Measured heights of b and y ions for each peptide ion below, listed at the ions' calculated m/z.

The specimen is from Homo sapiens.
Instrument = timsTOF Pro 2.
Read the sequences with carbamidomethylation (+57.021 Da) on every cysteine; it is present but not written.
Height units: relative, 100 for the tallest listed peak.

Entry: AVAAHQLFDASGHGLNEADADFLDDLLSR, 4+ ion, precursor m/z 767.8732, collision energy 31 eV
375.235 74 y_3
477.246 69 b_9++
488.319 17 y_4
489.766 45 y_8++
578.305 38 b_6
603.346 15 y_5
640.312 88 y_11++
691.389 40 b_7
718.373 17 y_6
738.373 85 b_15++
831.457 100 y_7
859.916 31 b_17++
895.434 15 b_18++
952.948 80 b_19++
978.525 17 y_8
1058.501 38 y_20++

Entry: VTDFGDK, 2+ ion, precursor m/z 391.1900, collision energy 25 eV
262.140 6 y_2
319.161 39 y_3
466.230 52 y_4
581.257 42 y_5
682.304 100 y_6

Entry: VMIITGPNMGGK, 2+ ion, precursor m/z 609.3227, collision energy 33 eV
204.134 15 y_2
231.116 37 b_2
261.156 21 y_3
344.200 27 b_3
392.196 26 y_4
457.284 6 b_4
506.239 21 y_5
558.332 12 b_5
603.292 30 y_6
660.313 37 y_7
761.361 100 y_8
874.445 86 y_9
987.529 24 y_10
1118.570 6 y_11

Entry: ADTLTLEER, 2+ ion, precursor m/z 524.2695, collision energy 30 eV
288.119 23 b_3
304.162 16 y_2
401.203 9 b_4
433.204 35 y_3
502.251 20 b_5
546.288 67 y_4
615.335 20 b_6
647.336 100 y_5
760.420 26 y_6
861.468 45 y_7
976.495 19 y_8

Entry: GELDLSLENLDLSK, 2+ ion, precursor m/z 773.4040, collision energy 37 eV
300.155 100 b_3
415.182 83 b_4
528.266 24 b_5
818.425 50 y_7
931.509 46 y_8
1018.542 54 y_9
1084.552 46 b_10
1131.626 48 y_10

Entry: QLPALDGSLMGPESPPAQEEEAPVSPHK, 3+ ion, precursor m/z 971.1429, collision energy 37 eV
242.150 100 b_2
410.240 35 b_4
468.257 59 y_4
523.324 15 b_5
561.775 91 y_10++
567.325 17 y_5
625.804 77 y_11++
638.351 47 b_6
664.378 59 y_6
735.415 15 y_7
758.376 95 y_14++
782.404 59 b_8
864.457 41 y_8
866.413 89 y_16++
895.488 51 b_9
914.939 41 y_17++
943.450 39 y_18++
993.500 30 y_9
1008.970 15 y_19++
1026.529 17 b_10
1109.028 65 y_21++
1122.543 36 y_10
1137.539 62 y_22++
1195.052 15 y_23++
1251.594 42 y_24++
1335.639 17 y_26++

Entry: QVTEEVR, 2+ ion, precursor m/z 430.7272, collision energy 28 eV
274.187 46 y_2
403.230 25 y_3
532.273 42 y_4
633.320 100 y_5
732.389 11 y_6

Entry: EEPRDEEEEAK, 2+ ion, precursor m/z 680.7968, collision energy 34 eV
218.150 57 y_2
627.273 26 b_5
756.316 24 b_6
885.358 100 b_7
1014.401 64 b_8
1143.444 93 b_9
1214.481 26 b_10

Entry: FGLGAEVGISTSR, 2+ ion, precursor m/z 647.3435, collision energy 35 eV
375.203 28 b_4
446.240 58 b_5
450.231 14 y_4
563.315 61 y_5
575.282 34 b_6
620.336 77 y_6
719.405 100 y_7
848.447 67 y_8
919.484 52 y_9
976.506 14 y_10
1089.590 42 y_11

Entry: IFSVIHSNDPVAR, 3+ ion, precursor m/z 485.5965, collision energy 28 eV
345.224 52 y_3
348.192 42 b_3
442.277 100 y_4
447.260 45 b_4
448.223 100 y_8++
504.765 56 y_9++
554.299 72 y_10++
557.304 24 y_5
597.815 72 y_11++
605.317 65 b_11++
671.347 99 y_6
671.349 88 y_12++
758.379 89 y_7
895.438 55 y_8

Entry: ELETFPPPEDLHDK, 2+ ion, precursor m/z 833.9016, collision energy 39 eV
372.177 60 b_3
399.199 98 y_3
473.224 51 b_4
620.293 80 b_5
853.405 80 y_7
950.458 24 y_8
1047.510 53 y_9
1194.579 100 y_10

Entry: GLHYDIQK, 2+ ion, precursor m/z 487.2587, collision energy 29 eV
275.171 26 y_2
308.172 93 b_3
388.255 26 y_3
471.235 19 b_4
503.282 17 y_4
586.262 100 b_5
666.346 47 y_5
699.346 41 b_6
803.405 18 y_6
827.405 39 b_7